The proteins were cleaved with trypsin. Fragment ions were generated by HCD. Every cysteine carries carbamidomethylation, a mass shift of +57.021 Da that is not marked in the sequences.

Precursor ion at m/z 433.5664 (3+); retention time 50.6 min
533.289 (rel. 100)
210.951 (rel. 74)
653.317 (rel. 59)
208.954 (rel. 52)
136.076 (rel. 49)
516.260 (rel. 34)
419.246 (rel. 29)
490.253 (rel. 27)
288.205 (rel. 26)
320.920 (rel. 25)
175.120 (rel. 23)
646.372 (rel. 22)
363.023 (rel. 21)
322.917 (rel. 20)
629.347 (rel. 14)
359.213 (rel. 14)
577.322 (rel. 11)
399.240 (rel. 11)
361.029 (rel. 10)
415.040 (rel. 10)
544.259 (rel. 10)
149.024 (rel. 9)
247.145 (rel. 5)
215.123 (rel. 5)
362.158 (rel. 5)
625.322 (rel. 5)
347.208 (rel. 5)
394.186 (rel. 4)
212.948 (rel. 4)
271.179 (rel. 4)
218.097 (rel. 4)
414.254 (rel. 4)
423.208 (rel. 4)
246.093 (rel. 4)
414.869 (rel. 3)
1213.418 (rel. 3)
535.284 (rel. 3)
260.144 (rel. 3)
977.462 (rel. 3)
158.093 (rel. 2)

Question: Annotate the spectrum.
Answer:
  175.120 y1 +R
  288.205 y2 +L
  419.246 y3 +M
  533.289 y4 +N
  646.372 y5 +L
  260.144 b2 +KM
  359.213 b3 +V
  490.253 b4 +M
  653.317 b5 +Y
  158.093 y1-NH3
  271.179 y2-NH3
  516.260 y4-NH3
  629.347 y5-NH3
  625.322 a5
  218.097 internal NM-CO
  246.093 internal NM
  362.158 internal MVM
  136.076 Y immonium

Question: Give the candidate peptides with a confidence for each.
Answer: KMVMYLNMLR (almost certain)

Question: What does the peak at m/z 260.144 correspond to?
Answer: m/z 260.144 corresponds to b2, i.e. the first 2 residues (KM), charge 1+.

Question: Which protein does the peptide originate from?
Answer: Sorting nexin-27 (SNX27, Q96L92), residues 410 to 419.

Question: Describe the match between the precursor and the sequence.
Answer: We calculate m/z 433.5642, so the error is +5.0 ppm.

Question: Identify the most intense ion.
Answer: mz=533.289; ion=y4; description=the last 4 residues (NMLR), charge 1+